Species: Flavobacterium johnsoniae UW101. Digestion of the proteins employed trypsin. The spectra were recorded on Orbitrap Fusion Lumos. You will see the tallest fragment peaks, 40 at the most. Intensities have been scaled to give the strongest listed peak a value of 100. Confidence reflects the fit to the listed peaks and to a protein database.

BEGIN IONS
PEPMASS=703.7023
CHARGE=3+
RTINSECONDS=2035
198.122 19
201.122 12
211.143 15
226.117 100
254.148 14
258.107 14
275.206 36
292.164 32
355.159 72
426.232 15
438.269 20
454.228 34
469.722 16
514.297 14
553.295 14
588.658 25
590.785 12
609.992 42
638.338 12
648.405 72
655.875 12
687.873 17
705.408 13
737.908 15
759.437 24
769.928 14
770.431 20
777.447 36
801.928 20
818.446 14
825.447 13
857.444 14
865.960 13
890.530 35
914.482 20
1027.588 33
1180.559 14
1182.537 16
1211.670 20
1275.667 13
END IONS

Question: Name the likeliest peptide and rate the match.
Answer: [Gln->pyro-Glu]-QAVPQEVVTM[Oxidation]HIEPLYKK (prob. 0.99)

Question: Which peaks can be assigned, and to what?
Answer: int. PQ-CO = 198.122, int. VT = 201.122, int. PL = 211.143, int. PQ = 226.117, a3 = 254.148, int. QE = 258.107, y2 = 275.206, int. YK = 292.164, int. PQE = 355.159, y3 = 438.269, int. VPQE = 454.228, y8 2+ = 514.297, int. PQEVV = 553.295, y15 3+ = 609.992, y10 2+ = 638.338, y5 = 648.405, y11-CH4SO 2+ = 655.875, y11 2+ = 687.873, y6-H2O = 759.437, y13-CH4SO 2+ = 769.928, y13-CH4SO 2+ 13C = 770.431, y6 = 777.447, y13 2+ = 801.928, y14-NH3 2+ = 857.444, y14 2+ = 865.960, y7 = 890.530, y15 2+ = 914.482, y8 = 1027.588, y10-CH4SO = 1211.670, y10 = 1275.667